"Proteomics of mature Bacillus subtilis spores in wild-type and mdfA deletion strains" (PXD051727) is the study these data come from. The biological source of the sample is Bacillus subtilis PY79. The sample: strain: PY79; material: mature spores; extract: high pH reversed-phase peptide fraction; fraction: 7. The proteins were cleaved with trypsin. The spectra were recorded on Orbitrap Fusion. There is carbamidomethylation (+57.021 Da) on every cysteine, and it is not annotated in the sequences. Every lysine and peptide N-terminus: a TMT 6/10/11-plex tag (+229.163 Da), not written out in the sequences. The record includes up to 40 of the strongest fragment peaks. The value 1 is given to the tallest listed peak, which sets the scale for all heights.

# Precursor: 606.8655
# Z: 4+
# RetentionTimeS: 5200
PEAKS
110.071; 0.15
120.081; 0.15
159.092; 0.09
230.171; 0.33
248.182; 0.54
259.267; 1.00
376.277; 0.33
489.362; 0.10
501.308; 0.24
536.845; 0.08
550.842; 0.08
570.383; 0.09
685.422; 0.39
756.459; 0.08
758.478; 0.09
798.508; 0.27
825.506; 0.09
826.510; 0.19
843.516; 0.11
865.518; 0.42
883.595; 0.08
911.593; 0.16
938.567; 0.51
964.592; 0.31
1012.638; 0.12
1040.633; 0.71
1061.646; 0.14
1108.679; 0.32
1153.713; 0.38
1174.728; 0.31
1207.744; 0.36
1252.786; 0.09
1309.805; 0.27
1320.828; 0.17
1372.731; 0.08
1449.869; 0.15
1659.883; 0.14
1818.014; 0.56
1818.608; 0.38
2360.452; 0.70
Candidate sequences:
- RAVELLELVGIPM[Oxidation]PEKR 0.99
Modified residues: oxidation on M13 | Elemental formula: C103[13C]8H192N26[15N]2O29S | Error: -0.4 ppm | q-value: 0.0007 | Stretches of unproven order: R1-E4, I11-M13, P14-R17
Fragment matches:
1040.633,b7+
938.567,y6-CH4SO+
685.422,b4+
1153.713,b8+
1207.744,y9-CH4SO+
230.171,whole tag
1309.805,b10+
798.508,b5+
1320.828,y10-CH4SO+
911.593,b6+
1449.869,y11-CH4SO+
1012.638,a7+
758.478,y4+
1252.786,b9+
883.595,a6+